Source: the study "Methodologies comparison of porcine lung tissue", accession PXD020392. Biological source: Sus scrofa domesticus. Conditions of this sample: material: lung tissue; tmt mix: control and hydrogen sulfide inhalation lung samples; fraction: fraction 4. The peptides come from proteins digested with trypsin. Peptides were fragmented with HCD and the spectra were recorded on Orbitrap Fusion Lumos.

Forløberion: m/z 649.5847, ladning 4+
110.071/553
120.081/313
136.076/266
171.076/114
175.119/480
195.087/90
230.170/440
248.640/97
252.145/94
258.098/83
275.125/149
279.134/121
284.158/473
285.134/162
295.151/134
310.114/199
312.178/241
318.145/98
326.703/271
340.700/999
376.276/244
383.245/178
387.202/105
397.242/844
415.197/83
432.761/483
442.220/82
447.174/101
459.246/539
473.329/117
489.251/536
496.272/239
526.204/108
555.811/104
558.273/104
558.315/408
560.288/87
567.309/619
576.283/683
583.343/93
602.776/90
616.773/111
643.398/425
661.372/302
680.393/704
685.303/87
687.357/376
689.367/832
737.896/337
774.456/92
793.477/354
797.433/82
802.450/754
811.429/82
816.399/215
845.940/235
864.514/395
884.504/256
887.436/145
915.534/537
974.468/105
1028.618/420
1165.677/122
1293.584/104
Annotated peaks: 175.119 = y1; 312.178 = y2; 459.246 = y3; 558.315 = y4; 687.357 = y5; 816.399 = y6; 887.436 = y7; 974.468 = y8; 1293.584 = y11; 489.251 = b3; 576.283 = b4; 689.367 = b5; 802.450 = b6; 915.534 = b7; 1028.618 = b8; 1165.677 = b9; 583.343 = b9++; 737.896 = b12++; 811.429 = b13++; 295.151 = y2-NH3; 442.220 = y3-NH3; 558.273 = b4-H2O; 845.940 = b14-H2O++; 661.372 = a5; 774.456 = a6; 195.087 = int(HG); 275.125 = int(HH); 285.134 = int(FH); 310.114 = int(HGD); 447.174 = int(HHGD); 110.071 = imm. H; 120.081 = imm. F; 230.170 = whole tag
Possible sequences:
#1 [TMT6plex]-SGDSLLLLHHGDFSAEEVFHR (0.99)
Elemental formula: C113[13C]4H176N31[15N]O35
Theoretical neutral mass: 2594.3080 Da
Matched intensity: 54%
Cleavages seen: 17 of 20
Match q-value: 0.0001
Neutral mass: 2594.310 Da